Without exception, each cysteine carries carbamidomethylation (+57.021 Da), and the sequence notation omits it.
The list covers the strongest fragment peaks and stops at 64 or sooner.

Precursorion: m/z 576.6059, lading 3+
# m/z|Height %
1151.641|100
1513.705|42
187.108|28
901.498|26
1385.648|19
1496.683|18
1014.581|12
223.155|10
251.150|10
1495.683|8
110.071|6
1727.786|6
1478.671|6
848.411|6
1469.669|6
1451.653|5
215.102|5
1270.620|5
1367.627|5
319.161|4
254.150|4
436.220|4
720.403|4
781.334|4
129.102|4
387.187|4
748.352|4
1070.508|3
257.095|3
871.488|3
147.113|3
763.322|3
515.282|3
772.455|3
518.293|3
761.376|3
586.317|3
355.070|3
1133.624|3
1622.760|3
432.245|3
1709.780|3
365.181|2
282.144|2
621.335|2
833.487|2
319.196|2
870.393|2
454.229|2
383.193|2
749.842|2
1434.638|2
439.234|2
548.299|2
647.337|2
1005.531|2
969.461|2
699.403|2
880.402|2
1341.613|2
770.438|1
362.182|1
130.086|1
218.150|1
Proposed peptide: no reliable match

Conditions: The sample was sourced from Homo sapiens. The sample: strain: Jurkat T cells with Raji B cells; material: cell lysate; extract: Strep-Tactin affinity purification of PD-1 complexes. Digestion enzyme: trypsin. Mass spectrometer used: Orbitrap Fusion Lumos. Multiply charged fragments may be listed at their singly charged m/z, since the data were charge-deconvoluted.